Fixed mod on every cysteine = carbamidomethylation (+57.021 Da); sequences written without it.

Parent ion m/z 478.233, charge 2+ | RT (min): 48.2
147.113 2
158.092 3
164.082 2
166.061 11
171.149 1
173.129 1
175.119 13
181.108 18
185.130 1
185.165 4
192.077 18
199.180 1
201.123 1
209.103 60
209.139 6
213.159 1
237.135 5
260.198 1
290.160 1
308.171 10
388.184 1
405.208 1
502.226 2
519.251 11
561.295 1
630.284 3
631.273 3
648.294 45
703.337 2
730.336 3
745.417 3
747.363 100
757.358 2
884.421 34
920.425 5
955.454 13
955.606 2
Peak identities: y6 = 747.363, b2 = 209.103, y5 = 648.294, y7 = 884.421, a2 = 181.108, y1 = 175.119, precursor = 955.454, y4 = 519.251, b3 = 308.171, int(HV-CO) = 209.139, int(HV) = 237.135, y6-NH3 = 730.336, y5-NH3 = 631.273, y5-H2O = 630.284, y1-NH3 = 158.092, y4-NH3 = 502.226, y3 = 405.208, y3-NH3 = 388.184, b3-H2O = 290.160
Peptide call: AHVENTER
Match confidence: almost certain
Mods: none; Molecular formula: C38H62N14O15; Calculated mass: 954.4519 Da; Cleavages seen: 6 of 7; Protein's organism: Homo sapiens; Observed mass: 954.451 Da

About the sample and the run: Derived from Homo sapiens. Sample details: material: laser-microdissected glomeruli (FFPE kidney biopsy); clinical group: dense deposit disease. Digestion enzyme: trypsin.